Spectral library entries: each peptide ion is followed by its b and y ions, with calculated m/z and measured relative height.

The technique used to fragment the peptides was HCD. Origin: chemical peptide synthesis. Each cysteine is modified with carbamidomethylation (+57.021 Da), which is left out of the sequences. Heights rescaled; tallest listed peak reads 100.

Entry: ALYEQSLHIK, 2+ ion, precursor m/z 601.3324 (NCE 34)
147.113 52 y1
185.128 55 b2
260.197 19 y2
348.192 18 b3
397.256 40 y3
509.272 28 y8++
510.340 14 y4
597.372 39 y5
725.430 53 y6
854.473 67 y7
942.468 11 b8
1017.536 100 y8

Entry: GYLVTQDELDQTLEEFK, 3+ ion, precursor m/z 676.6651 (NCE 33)
147.113 93 y1
221.092 55 b2
294.181 46 y2
334.176 100 b3
552.266 30 y4
665.350 32 y5
766.398 43 y6
894.457 27 y7
1009.484 43 y8
1122.568 45 y9

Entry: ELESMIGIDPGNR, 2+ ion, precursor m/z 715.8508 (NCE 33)
175.119 7 y1
243.134 11 b2
289.162 1 y2
346.183 1 y3
372.177 3 b3
421.230 1 y8++
443.236 100 y4
459.209 2 b4
558.263 5 y5
590.249 2 b5
671.347 2 y6
703.333 1 b6
728.369 33 y7
760.355 1 b7
841.453 19 y8
972.493 6 y9
1059.525 10 y10
1142.540 1 b11
1188.568 5 y11

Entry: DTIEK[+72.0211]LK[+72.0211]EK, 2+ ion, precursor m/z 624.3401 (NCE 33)
147.113 12 y1
217.082 31 b2
276.155 12 y2
330.166 22 b3
395.239 3 y5++
459.209 4 b4
459.761 3 y6++
476.271 48 y3
516.303 5 y7++
589.356 46 y4
659.325 4 b5
772.409 4 b6
789.472 58 y5
918.514 100 y6
1031.598 31 y7

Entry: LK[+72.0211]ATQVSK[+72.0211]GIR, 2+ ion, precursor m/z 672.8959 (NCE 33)
175.119 19 y1
314.207 33 b2
345.224 7 y3
385.245 13 b3
545.341 4 y4
632.373 23 y5
731.441 18 y6
859.500 18 y7
960.547 44 y8
1000.567 2 b8
1031.584 100 y9
1231.700 4 y10

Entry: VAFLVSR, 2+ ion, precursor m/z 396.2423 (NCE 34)
171.113 14 b2
175.119 85 y1
311.190 4 y5++
361.219 34 y3
474.303 5 y4
530.334 10 b5
621.372 69 y5
692.409 100 y6

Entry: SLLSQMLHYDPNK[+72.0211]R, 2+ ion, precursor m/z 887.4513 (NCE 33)
175.119 10 y1
201.123 18 b2
314.207 9 b3
375.235 2 y2
401.239 3 b4
489.278 2 y3
501.244 8 y7++
529.298 4 b5
557.786 1 y8++
586.331 100 y4
643.316 2 b11++
660.339 7 b6
687.335 2 y10++
701.358 12 y5
730.851 6 y11++
773.423 2 b7
787.393 6 y12++
864.421 26 y6
910.482 8 b8
1001.480 39 y7
1073.545 2 b9
1114.564 17 y8
1188.572 16 b10
1245.604 12 y9
1373.663 5 y10
1460.695 10 y11
1573.779 3 y12

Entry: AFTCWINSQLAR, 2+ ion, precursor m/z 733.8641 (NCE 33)
175.119 30 y1
219.113 34 b2
246.156 14 y2
320.160 13 b3
359.240 10 y3
480.191 3 b4
487.299 10 y4
574.287 1 y9++
574.331 28 y5
666.270 5 b5
688.374 91 y6
801.458 100 y7
987.537 97 y8
1147.568 52 y9
1248.615 37 y10

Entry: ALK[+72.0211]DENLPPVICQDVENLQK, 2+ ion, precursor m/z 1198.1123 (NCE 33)
147.113 19 y1
185.128 12 b2
385.245 68 b3
500.271 36 b4
502.298 27 y4
629.314 19 b5
631.341 33 y5
730.409 23 y6
743.357 41 b6
845.436 26 y7
856.441 100 b7

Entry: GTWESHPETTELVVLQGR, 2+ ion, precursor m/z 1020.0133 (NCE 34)
175.119 14 y1
473.283 4 y4
561.230 3 b5
572.352 6 y5
698.289 11 b6
739.902 6 y13++
784.504 6 y7
847.939 3 y15++
913.547 4 y8
1014.594 5 y9
1115.642 8 y10
1244.684 6 y11
1341.737 100 y12
1478.796 7 y13
1565.828 3 y14

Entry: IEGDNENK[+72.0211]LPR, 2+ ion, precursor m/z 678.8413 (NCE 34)
175.119 13 y1
243.134 25 b2
272.172 60 y2
300.155 4 b3
385.256 20 y3
415.182 3 b4
529.225 1 b5
585.372 14 y4
658.268 1 b6
699.415 27 y5
828.457 16 y6
942.500 29 y7
972.427 2 b8
1057.527 11 y8
1114.549 100 y9
1243.591 29 y10

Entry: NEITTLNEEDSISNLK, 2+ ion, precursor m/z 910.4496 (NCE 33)
147.113 10 y1
244.093 100 b2
260.197 5 y2
357.177 53 b3
374.240 8 y3
458.225 10 b4
461.272 33 y4
559.272 4 b5
574.356 7 y5
661.388 18 y6
776.415 14 y7
905.457 17 y8
915.442 2 b8
1034.500 19 y9
1044.484 2 b9
1148.543 55 y10
1261.627 27 y11
1362.675 29 y12
1463.722 44 y13
1576.807 9 y14

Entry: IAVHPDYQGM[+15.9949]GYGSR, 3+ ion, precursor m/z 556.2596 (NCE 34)
175.119 39 y1
185.128 15 b2
262.151 4 y2
317.171 3 b6++
319.172 35 y3
343.650 4 y6++
421.256 28 b4
462.732 3 b8++
482.236 20 y4
491.243 7 b9++
539.257 100 y5
623.761 3 y11++
633.336 10 b6
686.293 9 y6
743.314 29 y7
777.344 5 y14++
796.399 21 b7
871.373 2 y8
924.457 5 b8
981.479 27 b9
1246.516 10 y11

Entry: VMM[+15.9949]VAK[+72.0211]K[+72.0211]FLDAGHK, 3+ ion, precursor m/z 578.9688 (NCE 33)
147.113 10 y1
206.619 1 y4++
231.116 20 b2
264.132 2 y5++
284.172 16 y2
320.674 3 y6++
341.193 22 y3
378.152 39 b3
412.230 53 y4
474.748 2 b7++
477.220 9 b4
494.267 9 y8++
527.257 69 y5
548.257 15 b5
594.325 17 y9++
629.843 17 y10++
640.341 63 y6
679.377 10 y11++
748.373 13 b6
752.895 12 y12++
787.410 100 y7
818.415 4 y13++
987.526 55 y8
1187.642 26 y9
1258.679 35 y10
1357.747 10 y11